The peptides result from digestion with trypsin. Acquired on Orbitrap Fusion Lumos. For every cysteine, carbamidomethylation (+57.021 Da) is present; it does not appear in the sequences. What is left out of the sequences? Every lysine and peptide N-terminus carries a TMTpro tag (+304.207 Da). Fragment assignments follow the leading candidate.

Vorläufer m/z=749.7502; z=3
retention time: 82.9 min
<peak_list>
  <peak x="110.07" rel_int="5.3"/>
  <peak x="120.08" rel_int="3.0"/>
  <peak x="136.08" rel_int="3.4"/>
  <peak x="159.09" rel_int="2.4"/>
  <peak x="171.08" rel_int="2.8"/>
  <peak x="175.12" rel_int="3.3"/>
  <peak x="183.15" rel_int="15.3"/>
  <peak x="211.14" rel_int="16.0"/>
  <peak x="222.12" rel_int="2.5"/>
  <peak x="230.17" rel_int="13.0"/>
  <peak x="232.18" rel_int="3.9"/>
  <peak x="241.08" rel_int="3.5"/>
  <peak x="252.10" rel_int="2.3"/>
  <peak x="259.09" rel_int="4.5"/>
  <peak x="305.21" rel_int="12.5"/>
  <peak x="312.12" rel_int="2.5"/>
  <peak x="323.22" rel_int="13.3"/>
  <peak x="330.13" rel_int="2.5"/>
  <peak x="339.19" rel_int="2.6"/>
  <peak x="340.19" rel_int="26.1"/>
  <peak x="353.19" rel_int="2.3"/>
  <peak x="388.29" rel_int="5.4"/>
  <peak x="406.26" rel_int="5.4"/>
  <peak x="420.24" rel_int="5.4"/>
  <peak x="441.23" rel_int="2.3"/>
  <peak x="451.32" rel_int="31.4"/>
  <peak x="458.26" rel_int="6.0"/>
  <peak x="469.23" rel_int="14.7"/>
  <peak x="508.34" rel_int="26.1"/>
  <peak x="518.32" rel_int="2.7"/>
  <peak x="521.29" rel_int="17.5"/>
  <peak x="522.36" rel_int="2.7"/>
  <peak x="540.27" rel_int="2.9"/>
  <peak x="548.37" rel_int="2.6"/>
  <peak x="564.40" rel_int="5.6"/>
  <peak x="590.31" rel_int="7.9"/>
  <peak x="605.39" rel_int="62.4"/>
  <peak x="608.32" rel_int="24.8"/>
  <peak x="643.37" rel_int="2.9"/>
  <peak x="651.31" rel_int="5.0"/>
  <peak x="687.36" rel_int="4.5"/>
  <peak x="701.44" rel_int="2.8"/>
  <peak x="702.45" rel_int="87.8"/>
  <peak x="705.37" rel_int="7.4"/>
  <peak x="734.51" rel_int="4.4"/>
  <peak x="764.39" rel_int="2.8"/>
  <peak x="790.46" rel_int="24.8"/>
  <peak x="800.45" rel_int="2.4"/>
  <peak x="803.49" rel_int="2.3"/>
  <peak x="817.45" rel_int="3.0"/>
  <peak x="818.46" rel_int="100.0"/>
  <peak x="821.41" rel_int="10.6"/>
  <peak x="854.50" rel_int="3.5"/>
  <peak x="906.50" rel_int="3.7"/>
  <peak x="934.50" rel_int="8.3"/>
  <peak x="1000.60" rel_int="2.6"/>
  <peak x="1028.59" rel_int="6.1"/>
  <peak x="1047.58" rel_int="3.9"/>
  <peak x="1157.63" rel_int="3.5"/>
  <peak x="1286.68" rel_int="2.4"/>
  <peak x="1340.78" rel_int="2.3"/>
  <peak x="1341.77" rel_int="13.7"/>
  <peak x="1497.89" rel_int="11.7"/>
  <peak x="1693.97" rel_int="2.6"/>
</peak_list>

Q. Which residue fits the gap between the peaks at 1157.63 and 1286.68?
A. Gap: 129.05 | Match: glutamate (E) | Residue mass: 129.04

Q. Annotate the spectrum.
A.
m/z 451.32: y1
m/z 508.34: y2
m/z 605.39: y3
m/z 702.45: y4
m/z 803.49: y5
m/z 406.26: b1
m/z 521.29: b2
m/z 608.32: b3
m/z 705.37: b4
m/z 818.46: b5
m/z 1028.59: b7
m/z 1157.63: b8
m/z 1286.68: b9
m/z 590.31: b3-H2O
m/z 687.36: b4-H2O
m/z 800.45: b5-H2O
m/z 790.46: a5
m/z 1000.60: a7
m/z 183.15: PL-CO internal
m/z 211.14: PL internal
m/z 241.08: EE-H2O internal
m/z 259.09: EE internal
m/z 312.12: EEA-H2O internal
m/z 330.13: EEA internal
m/z 340.19: PLE internal
m/z 469.23: PLEE internal
m/z 540.27: PLEEA internal
m/z 305.21: cleaved tag

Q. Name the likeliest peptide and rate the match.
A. TDSPLPLEEASTPPGK [99%]

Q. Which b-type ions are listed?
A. b1, b2, b3, b4, b5, b7, b8 and b9.

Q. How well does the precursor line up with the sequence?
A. Calculation gives m/z 749.7503, hence an error of -0.2 ppm.